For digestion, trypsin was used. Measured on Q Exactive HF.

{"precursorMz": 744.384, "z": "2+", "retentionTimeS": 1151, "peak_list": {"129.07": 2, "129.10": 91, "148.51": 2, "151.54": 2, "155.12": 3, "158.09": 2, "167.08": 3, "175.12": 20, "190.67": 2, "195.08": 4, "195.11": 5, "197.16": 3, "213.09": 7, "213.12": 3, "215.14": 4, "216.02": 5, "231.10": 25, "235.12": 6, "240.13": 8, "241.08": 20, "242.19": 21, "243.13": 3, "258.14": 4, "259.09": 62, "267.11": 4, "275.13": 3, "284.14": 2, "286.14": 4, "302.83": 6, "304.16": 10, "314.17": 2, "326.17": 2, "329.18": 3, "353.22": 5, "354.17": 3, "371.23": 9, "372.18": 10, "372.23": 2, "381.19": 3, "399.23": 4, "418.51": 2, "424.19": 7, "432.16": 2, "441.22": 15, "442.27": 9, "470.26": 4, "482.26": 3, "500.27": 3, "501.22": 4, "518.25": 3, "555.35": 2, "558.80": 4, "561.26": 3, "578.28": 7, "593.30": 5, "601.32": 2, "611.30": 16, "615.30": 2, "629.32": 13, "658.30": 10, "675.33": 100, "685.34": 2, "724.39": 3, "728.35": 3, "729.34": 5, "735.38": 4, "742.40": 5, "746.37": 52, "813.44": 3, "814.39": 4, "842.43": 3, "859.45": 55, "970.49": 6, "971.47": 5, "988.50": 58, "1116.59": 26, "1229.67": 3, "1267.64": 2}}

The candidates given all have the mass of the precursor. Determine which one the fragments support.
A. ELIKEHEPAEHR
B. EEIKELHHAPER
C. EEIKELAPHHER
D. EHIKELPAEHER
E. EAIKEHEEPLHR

C
Count of matched b and y ions: 3 for A, 13 for B, 17 for C, 4 for D and 3 for E.

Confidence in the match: confident, 99%
Peak identities:
  675.33 y5
  259.09 b2
  988.50 y8
  859.45 y7
  746.37 y6
  1116.59 y9
  231.10 a2
  242.19 IK internal
  175.12 y1
  241.08 b2-18
  611.30 b5-18
  441.22 y3
  629.32 b5
  372.18 b3
  304.16 y2
  371.23 EIK internal
  240.13 KE-18 internal
  578.28 y4
  424.19 y3-17
  235.12 PH internal
  970.49 y8-18
  971.47 y8-17
  742.40 b6
  353.22 EIK-18 internal
  729.34 y6-17
  558.80 y9^2+
  215.14 EI-28 internal
  501.22 PHHE internal
  267.11 HE internal
  258.14 KE internal
  735.38 prec-18^2+
  354.17 b3-18
  724.39 b6-18
  243.13 EI internal
  813.44 b7
  561.26 y4-17
  500.27 b4
  1229.67 y10
  482.26 b4-18
  842.43 y7-17
  728.35 y6-18
  275.13 HH internal
  158.09 y1-17
  601.32 a5
  314.17 ELA internal